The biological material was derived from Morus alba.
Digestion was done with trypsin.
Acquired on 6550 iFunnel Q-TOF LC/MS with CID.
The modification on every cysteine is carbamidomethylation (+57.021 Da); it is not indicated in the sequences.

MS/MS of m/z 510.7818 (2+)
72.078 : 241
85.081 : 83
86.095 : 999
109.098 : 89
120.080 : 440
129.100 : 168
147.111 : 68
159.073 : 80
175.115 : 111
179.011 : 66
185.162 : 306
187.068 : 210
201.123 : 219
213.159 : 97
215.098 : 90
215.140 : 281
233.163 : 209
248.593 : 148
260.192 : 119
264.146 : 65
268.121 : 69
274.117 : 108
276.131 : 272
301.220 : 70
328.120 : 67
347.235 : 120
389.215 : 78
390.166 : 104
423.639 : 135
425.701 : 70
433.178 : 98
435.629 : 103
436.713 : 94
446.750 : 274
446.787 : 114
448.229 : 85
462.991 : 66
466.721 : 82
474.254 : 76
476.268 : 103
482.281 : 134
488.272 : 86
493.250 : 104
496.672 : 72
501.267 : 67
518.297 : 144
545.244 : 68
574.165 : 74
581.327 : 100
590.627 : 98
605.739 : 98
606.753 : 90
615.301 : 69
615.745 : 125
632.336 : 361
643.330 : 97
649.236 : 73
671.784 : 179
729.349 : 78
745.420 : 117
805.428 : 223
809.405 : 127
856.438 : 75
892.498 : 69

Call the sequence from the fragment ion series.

The neutral mass of the precursor (m/z 510.7818, 2+) is 1019.549 Da.

We read the y series from the C-terminus, starting from water plus a proton (19.018):
y1 147.111: +128.093 = K
y2 260.192: +113.081 = L/I
y3 347.235: +87.043 = S
y5 518.297: +171.062 = possibly G + N
y6 632.336: +114.039 = N
y7 745.420: +113.084 = L/I
y8 892.498: +147.078 = F
MH+ minus the last y ion: 128.06 = possibly Q, or A + G

Stepping through the b ions from the N-terminus, beginning from a proton (1.007):
b? 276.131: +275.124 = possibly F + Q, or K + M(+15.99)
b? 389.215: +113.084 = L/I

That gives [gap 128.06]FLN[gap 171.062]SLK; these steps do not settle the rest. Leu and Ile weigh the same, so both are written L.

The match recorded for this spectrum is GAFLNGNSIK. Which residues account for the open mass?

The gap of 128.06 is GA, calculated 128.059.
The gap of 171.062 is GN, calculated 171.064.
Calculated mass 1019.540 Da; observed 1019.549 Da.

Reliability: 90%
Interpreted peaks:
* 86.095 = Imm-L/I
* 120.080 = Imm-F
* 147.111 = y1
* 260.192 = y2
* 276.131 = b3
* 347.235 = y3
* 389.215 = b4
* 446.750 = y8++
* 501.267 = y5-NH3
* 518.297 = y5
* 615.301 = y6-NH3
* 632.336 = y6
* 745.420 = y7
* 856.438 = b9-H2O
* 892.498 = y8